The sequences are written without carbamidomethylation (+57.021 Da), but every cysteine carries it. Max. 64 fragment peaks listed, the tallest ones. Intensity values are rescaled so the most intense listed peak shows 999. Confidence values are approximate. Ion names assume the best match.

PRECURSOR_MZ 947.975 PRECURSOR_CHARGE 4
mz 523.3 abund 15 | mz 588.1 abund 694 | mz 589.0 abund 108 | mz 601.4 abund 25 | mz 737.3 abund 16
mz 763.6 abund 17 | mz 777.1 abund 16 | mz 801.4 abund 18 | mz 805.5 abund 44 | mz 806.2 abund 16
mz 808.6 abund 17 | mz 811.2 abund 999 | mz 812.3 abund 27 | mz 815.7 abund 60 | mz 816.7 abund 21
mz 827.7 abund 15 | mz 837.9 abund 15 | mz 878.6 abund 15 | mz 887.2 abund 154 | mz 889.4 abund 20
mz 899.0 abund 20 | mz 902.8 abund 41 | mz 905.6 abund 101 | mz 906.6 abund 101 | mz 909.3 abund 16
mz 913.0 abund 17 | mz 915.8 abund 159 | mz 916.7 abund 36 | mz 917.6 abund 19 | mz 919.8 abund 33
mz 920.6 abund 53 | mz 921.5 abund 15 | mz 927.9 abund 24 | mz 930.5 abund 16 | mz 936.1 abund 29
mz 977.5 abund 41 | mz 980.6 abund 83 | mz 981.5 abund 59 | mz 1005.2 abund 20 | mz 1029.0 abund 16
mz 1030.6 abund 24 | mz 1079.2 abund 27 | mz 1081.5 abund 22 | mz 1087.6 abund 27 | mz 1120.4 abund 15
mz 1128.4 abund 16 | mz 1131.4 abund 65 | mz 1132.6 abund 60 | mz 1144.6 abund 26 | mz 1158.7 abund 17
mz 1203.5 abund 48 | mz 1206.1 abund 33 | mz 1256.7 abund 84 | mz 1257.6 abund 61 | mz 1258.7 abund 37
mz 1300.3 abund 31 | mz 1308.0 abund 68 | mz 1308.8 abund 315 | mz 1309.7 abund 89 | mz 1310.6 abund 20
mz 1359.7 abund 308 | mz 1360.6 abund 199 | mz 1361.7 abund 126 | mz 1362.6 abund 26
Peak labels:
905.6	y7
588.1	y9(2+)
815.7	y14(2+)
915.8	y16(2+)
811.2	y22(3+)
887.2	y24(3+)
1131.4	b10
1359.7	b12
980.6	b18(2+)
1360.6	b12 13C
Best candidate: ITAQSEDDRDLDTRNGGDAEGVALDLRPWVYGQR (90%)
Mods: none; Monoisotopic mass: 3787.8150 Da; Explained intensity: 57%; Bond coverage: 6 of 33; Residues the ladder does not order: I1-D10, L11-D12, T13-D18, A19-E20, G21-D25, L26-R27, P28-R34

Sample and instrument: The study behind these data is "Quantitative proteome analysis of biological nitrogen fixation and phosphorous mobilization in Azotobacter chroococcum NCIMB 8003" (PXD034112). Protease for the digest: trypsin. Data were collected with CID fragmentation on Orbitrap Fusion. Fragments were measured at unit resolution, so match them within 0.5 m/z.